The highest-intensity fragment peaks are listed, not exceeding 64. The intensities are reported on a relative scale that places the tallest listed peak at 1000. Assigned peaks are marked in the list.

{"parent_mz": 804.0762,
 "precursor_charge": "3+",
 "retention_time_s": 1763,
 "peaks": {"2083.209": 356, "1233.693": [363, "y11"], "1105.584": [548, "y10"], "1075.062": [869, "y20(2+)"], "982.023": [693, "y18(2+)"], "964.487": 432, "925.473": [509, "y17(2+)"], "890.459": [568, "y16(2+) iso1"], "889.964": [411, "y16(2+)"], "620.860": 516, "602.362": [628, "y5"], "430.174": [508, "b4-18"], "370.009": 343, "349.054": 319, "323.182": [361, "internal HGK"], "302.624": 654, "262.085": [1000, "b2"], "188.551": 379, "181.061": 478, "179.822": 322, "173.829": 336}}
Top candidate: NM(ox)SVIAHVDHGKSTLSDSLVQR
Estimated confidence: 0.90
Modifications: oxidation on M2 | Calculated monoisotopic mass: 2409.2071 Da | Mass error: -0.1 ppm | Explained intensity: 61% | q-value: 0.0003 | Taxon: Aspergillus brasiliensis | Order taken from the database: N1-M2, S3-V4, H7-G11, S13-D17, S18-R22

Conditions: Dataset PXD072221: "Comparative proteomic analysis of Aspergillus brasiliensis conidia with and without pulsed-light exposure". Sample from Aspergillus brasiliensis CBS 101740. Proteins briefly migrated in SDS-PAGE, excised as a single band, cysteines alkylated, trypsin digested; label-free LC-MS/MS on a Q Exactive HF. Sample details: strain: CBS 101740; material: conidia; treatment: pulsed light; dose: 1.24 J/cm2. Enzymatic digestion was performed using trypsin. Instrument of acquisition: Q Exactive HF.